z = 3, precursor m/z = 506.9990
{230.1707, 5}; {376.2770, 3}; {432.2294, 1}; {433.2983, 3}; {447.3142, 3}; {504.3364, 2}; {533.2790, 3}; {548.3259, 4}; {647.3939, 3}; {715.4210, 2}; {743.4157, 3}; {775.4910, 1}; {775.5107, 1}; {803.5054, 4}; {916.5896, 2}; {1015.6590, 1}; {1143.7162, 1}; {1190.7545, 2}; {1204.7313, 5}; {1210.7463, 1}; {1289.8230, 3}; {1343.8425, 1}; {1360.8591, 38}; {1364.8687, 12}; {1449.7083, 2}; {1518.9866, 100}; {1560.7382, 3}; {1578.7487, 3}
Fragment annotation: 376.28 -> y1; 1190.75 -> y7; 1143.72 -> b7; 1015.66 -> y5-NH3; 1518.99 -> parent; 230.17 -> intact tag
Suggested sequence: [+229.1629]-VSAEAVK[+229.1629]K[+229.1629]
ID confidence: fair
Precursor neutral mass: 1517.975 Da

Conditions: The sample was sourced from Mus musculus. Liver lysed in SDS buffer with light IAA; reversible oxidations reduced with DTT and alkylated with heavy IAA; TCA precipitation, Lys-C/trypsin digestion, TMT labelling, high-pH reverse-phase fractionation, nano-LC-MS/MS on Orbitrap Fusion Lumos; MaxQuant. The digestion used trypsin. Instrument used: Orbitrap Fusion Lumos. Fragment m/z values are singly charged equivalents where a charge could be assigned, and as recorded otherwise.